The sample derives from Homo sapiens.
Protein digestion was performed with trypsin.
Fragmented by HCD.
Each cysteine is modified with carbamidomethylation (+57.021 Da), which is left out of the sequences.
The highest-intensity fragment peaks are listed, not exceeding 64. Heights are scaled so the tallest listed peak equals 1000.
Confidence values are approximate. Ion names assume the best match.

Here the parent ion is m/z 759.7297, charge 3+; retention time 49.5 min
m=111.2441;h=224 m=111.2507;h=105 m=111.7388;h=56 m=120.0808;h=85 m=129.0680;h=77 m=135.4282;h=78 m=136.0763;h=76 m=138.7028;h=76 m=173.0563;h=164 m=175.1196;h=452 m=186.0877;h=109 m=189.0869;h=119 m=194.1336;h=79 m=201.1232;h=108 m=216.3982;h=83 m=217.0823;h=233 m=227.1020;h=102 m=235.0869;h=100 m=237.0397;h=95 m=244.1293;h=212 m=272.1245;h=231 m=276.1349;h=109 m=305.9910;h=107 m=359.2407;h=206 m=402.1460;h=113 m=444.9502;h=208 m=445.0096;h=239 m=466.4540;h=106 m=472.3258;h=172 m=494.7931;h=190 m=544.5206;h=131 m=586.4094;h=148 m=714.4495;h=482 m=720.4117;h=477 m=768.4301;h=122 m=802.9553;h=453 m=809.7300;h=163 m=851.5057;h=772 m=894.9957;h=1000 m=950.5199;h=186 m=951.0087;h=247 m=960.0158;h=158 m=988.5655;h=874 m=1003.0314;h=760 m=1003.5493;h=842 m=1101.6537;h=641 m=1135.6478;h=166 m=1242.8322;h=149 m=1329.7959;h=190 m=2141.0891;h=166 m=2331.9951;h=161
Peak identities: 175.1196: y1, 359.2407: y3, 472.3258: y4, 714.4495: y6, 851.5057: y7, 988.5655: y8, 494.7931: y8^2, 1101.6537: y9, 894.9957: y15^2, 1003.0314: y17^2, 173.0563: b2, 272.1245: b3, 720.4117: y12-NH3^2, 950.5199: y16-H2O^2, 951.0087: y16-NH3^2, 244.1293: a3, 186.0877: internal-GQ, 189.0869: internal-SE-CO, 217.0823: internal-SE, 276.1349: internal-QF, 120.0808: immonium F
Match: DGVSEGQFQQVLHHELLAIR picked at isotope +1
Est. probability: 0.80
Measured neutral mass: 2276.167 Da (M+1 peak)